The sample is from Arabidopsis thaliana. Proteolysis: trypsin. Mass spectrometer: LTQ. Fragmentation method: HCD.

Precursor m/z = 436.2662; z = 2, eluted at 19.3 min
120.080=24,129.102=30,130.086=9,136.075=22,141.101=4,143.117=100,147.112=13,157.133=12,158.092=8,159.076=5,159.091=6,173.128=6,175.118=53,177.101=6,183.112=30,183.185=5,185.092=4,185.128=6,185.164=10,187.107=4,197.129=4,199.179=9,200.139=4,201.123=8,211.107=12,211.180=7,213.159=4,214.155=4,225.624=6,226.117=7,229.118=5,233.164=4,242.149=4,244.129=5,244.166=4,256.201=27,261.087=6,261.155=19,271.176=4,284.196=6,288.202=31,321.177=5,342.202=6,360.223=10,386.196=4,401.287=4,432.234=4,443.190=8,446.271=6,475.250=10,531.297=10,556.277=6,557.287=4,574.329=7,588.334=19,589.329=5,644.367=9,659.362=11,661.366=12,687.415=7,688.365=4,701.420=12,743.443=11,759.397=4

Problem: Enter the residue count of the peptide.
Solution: 7 residues long.

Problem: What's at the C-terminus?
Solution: Lysine, symbol K.

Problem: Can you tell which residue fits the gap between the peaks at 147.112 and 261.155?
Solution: They sit 114.043 apart, and that matches asparagine (N) (residue mass 114.043).

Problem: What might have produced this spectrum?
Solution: [+57.0215]-ILIDVNK
Est. probability: 85%
Runners-up: nothing close

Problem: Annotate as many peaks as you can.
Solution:
m/z 143.117: a_1
m/z 129.102: y_1-H2O
m/z 256.201: a_2
m/z 261.155: y_2
m/z 588.334: y_5
m/z 147.112: y_1
m/z 701.420: y_6
m/z 360.223: y_3
m/z 475.250: y_4
m/z 130.086: y_1-NH3
m/z 342.202: LID internal
m/z 284.196: b_2
m/z 244.129: y_2-NH3

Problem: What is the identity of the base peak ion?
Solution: m/z 143.117 is assigned as a_1, that is, the first residue (I), charge 1+, minus CO.

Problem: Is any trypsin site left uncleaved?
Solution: The peptide contains none.